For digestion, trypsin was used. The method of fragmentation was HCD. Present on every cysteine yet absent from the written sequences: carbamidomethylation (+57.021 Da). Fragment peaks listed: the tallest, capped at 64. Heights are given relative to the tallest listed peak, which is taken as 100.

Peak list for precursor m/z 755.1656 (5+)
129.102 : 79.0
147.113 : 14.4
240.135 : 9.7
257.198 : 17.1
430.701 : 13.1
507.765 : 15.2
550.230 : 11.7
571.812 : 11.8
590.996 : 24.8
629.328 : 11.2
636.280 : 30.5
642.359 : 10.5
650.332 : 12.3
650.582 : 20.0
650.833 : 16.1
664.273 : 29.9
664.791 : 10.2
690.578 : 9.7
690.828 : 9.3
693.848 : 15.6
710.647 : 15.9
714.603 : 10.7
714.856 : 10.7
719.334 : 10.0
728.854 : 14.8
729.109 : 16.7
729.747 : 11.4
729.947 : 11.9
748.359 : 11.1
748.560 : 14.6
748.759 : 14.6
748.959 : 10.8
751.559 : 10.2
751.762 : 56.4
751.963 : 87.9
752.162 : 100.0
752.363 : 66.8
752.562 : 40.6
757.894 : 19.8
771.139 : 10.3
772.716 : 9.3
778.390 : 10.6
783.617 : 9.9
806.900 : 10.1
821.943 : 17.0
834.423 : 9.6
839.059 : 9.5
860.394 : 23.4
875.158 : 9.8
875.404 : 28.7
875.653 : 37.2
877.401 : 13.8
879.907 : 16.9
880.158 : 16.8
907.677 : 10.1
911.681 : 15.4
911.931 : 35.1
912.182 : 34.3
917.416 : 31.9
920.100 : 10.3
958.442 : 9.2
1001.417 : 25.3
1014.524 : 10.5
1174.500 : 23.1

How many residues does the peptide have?
Residue count: 32.

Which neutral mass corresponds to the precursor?
3770.792 Da, found by subtracting 1.00728 from the m/z and multiplying the difference by 5.

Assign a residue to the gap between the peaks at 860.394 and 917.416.
The step is 57.022; glycine (G) has residue mass 57.021 and matches it.

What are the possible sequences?
1) KKQQEKEDKDEKKKGEDEDKGPPCGPVNCNEK, firm

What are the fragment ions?
752.162 (precursor-NH3^5 13C2) | 751.963 (precursor-NH3^5 13C) | 129.102 (b2++) | 752.363 (precursor-NH3^5 13C3) | 751.762 (precursor-NH3^5) | 917.416 (y8+) | 636.280 (y11++) | 664.273 (y5+) | 1001.417 (y18++) | 590.996 (b14+++) | 860.394 (y7+) | 1174.500 (y10+) | 757.894 (b12++) | 257.198 (b2+) | 821.943 (b13++) | 710.647 (y19+++) | 693.848 (b11++) | 507.765 (b8++) | 147.113 (y1+) | 877.401 (y23+++) | 430.701 (y7++) | 571.812 (b9++) | 550.230 (y4+) | 629.328 (b10++) | 1014.524 (b8+) | 642.359 (b5+) | 920.100 (y24+++) | 751.559 (precursor-H2O^5) | 664.791 (y12++) | 834.423 (b21+++) | 839.059 (y22+++) | 772.716 (b19+++) | 958.442 (y25+++)

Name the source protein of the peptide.
Proteasome activator complex subunit 1 (PSME1, Q06323), residues 78 to 109.

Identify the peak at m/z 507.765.
mz=507.765; ion=b8++; description=the first 8 residues (KKQQEKED), charge 2+